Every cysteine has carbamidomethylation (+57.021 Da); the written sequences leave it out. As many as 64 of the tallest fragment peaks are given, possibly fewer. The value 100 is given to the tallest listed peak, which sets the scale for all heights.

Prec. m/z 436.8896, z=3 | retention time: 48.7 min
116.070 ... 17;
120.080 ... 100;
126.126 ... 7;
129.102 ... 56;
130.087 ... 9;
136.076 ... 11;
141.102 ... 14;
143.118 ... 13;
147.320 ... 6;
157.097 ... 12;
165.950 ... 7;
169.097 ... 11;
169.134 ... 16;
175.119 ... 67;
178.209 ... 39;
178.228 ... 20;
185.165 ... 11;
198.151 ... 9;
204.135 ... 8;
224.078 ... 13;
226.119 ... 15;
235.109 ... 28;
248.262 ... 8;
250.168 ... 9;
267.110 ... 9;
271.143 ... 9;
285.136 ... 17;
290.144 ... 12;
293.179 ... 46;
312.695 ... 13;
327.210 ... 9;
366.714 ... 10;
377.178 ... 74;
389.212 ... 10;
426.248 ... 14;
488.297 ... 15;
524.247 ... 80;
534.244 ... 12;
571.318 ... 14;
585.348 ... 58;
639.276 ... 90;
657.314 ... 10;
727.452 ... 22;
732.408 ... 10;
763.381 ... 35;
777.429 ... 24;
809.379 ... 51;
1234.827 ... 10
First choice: VGTK(+114.04)GLDFSDR 0.99
Mods: a diglycine remnant of ubiquitin on K4
Calculated monoisotopic mass: 1307.6470 Da
Precursor mass error: -0.0 ppm
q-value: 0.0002
From protein: Dynactin subunit 2 (DCTN2, Q13561)
Location: 62-72
Organism: Homo sapiens
Residues the ladder does not order: V1-G2, T3-K4, G5-L6
Interpreted peaks: 175.119 [y1] | 290.144 [y2] | 377.178 [y3] | 524.247 [y4] | 639.276 [y5] | 809.379 [y7] | 157.097 [b2] | 129.102 [a2] | 235.109 [int(FS)] | 120.080 [F immonium]

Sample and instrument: Organism(s): Homo sapiens. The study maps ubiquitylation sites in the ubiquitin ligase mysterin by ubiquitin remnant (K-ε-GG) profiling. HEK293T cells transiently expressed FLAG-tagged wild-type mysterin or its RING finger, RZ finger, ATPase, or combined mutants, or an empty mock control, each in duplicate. The sample: strain: HEK293T; material: cells; genotype: mysterin wild type overexpression; extract: K-ε-GG ubiquitin remnant peptide enrichment. The digest was prepared with trypsin. Spectra were recorded on Orbitrap Fusion Lumos using HCD fragmentation.